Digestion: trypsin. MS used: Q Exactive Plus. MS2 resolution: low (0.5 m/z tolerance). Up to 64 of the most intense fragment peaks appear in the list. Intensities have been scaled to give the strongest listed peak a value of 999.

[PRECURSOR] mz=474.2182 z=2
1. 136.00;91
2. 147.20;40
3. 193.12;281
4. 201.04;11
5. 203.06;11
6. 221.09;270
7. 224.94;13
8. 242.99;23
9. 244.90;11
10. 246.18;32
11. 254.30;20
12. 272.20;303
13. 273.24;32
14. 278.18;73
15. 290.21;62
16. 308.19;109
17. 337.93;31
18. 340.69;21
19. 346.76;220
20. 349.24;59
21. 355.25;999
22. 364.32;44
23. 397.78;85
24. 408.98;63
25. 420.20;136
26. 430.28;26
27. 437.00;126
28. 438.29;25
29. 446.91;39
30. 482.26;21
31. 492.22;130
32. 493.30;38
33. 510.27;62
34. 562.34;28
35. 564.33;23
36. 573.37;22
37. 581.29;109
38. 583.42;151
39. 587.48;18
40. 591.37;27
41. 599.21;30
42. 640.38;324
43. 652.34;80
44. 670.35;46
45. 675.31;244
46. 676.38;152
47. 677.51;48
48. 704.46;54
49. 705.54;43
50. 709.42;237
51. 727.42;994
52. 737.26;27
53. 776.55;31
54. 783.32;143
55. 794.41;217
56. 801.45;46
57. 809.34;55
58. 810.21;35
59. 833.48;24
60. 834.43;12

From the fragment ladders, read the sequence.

Precursor (2+) at m/z 474.2182: neutral mass 946.422 Da.

y series from the C-terminal end, starting value H2O + H+ (19.018):
y1 147.20: +128.18 = K/Q
y2 278.18: +130.98 = M
y3 349.24: +71.06 = A
y4 420.20: +70.96 = A
y5 583.42: +163.22 = Y
y6 640.38: +56.96 = G
y7 727.42: +87.04 = S
Gap between the last y ion and the whole peptide (MH+): 220.01 = a mass that would fit G + Y

b series (read from the N-terminus; start 1.007, a proton):
b2 221.09: +220.08 = a mass that would fit G + Y
b3 308.19: +87.10 = S
b? 599.21: +291.02 = a mass that would fit C(+57.02) + M, or K/Q + Y
b? 670.35: +71.14 = A
b? 801.45: +131.10 = M
Final b -> MH+ less water: 127.97 = K/Q

Combined: <gap 220.08>SGYAAM(K/Q). These steps give only the mass of each gap.

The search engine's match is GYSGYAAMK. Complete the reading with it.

The gap of 220.08 is GY, calculated 220.085.
Peptide mass: 946.422 Da (calculated).

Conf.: 99%
Explained peaks:
136.00  Imm-Y
147.20  y1
193.12  a2
203.06  b2-H2O
221.09  b2
278.18  y2
290.21  b3-H2O
308.19  b3
349.24  y3
355.25  y7-H2O(2+)
364.32  y7(2+)
420.20  y4
437.00  y8-H2O(2+)
510.27  b5-H2O
581.29  b6-H2O
583.42  y5
599.21  b6
640.38  y6
652.34  b7-H2O
670.35  b7
709.42  y7-H2O
727.42  y7
783.32  b8-H2O
801.45  b8